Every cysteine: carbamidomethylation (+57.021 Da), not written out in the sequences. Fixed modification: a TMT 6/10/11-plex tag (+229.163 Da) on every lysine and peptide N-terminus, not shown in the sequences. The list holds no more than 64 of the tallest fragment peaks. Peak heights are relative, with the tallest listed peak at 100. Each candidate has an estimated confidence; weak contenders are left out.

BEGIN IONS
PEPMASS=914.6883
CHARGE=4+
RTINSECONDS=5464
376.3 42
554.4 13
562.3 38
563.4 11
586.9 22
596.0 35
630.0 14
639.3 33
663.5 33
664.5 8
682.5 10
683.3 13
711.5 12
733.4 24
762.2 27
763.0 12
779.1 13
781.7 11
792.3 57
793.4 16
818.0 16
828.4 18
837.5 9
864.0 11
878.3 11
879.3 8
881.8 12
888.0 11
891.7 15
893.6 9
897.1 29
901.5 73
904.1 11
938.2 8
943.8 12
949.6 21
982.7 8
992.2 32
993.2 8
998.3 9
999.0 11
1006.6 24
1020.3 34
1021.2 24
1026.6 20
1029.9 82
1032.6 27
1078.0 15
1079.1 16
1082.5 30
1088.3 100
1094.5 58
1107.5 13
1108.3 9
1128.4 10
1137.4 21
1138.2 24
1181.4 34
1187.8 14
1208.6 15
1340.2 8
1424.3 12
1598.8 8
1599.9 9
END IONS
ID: QTSTDPFTTSSTDPFSASSNSSNTSVETWK [near certain, 99%]
Theoretical neutral mass: 3654.7215 Da; Precursor error: +0.7 ppm; Backbone bonds with an ion: 14 of 29; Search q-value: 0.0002; Source protein: Epidermal growth factor receptor substrate 15 (Eps15, P42567)
Labelled peaks:
m/z 376.3: y1
m/z 562.3: y2
m/z 563.4: y2 13C
m/z 663.5: y3
m/z 664.5: y3 13C
m/z 762.2: b5
m/z 763.0: b5 13C
m/z 792.3: y4
m/z 793.4: y4 13C
m/z 828.4: y13 2+
m/z 864.0: y14 2+
m/z 992.2: b17-H2O 2+
m/z 1006.6: b7
m/z 1029.9: y17 2+
m/z 1088.3: b19 2+
m/z 1107.5: b8
m/z 1108.3: b8 13C
m/z 1137.4: y19 2+
m/z 1181.4: y20 2+
m/z 1208.6: b9
m/z 1598.8: b13

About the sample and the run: Sample from Mus musculus. Experimental condition: material: liver; strain: Collaborative Cross inbred strains (mixed); mixed: 10 Collaborative Cross mice of both sexes plus pooled reference channel. Protease: trypsin. Instrument: Orbitrap Fusion Lumos (fragmentation by CID). Fragments were measured at unit resolution, so match them within 0.5 m/z.